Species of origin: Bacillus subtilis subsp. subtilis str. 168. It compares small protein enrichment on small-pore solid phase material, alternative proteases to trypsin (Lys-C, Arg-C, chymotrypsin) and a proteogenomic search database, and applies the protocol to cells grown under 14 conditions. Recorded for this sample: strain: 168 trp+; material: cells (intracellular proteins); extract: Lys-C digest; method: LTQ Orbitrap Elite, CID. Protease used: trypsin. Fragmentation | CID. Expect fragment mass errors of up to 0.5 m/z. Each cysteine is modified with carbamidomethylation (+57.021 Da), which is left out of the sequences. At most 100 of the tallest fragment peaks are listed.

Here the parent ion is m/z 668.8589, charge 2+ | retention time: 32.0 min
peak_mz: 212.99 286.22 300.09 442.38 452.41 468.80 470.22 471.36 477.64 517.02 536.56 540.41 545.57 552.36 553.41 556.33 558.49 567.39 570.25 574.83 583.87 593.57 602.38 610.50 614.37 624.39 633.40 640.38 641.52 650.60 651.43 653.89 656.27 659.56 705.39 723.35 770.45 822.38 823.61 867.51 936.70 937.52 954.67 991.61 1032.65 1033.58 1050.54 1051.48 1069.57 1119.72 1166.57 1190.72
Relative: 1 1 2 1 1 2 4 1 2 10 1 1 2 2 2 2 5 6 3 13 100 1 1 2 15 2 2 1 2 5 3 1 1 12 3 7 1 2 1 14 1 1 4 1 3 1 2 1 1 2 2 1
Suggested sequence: GLPDSPGVPEGIAK, 99%
PTMs: none | Chemical formula: C59H97N15O20 | Calculated mass: 1335.7034 Da | Error: -0.1 ppm | Taxon: Bacillus subtilis | Termini: one end was not made by the enzyme
Peak assignments: 583.87 (y12(2+)), 614.37 (y6), 867.51 (y9), 574.83 (y12-H2O(2+)), 659.56 (precursor-H2O(2+)), 723.35 (b8), 567.39 (b6), 470.22 (b5), 954.67 (y10), 705.39 (b8-H2O), 468.80 (y10-H2O(2+)), 1119.72 (b12), 471.36 (b5+i)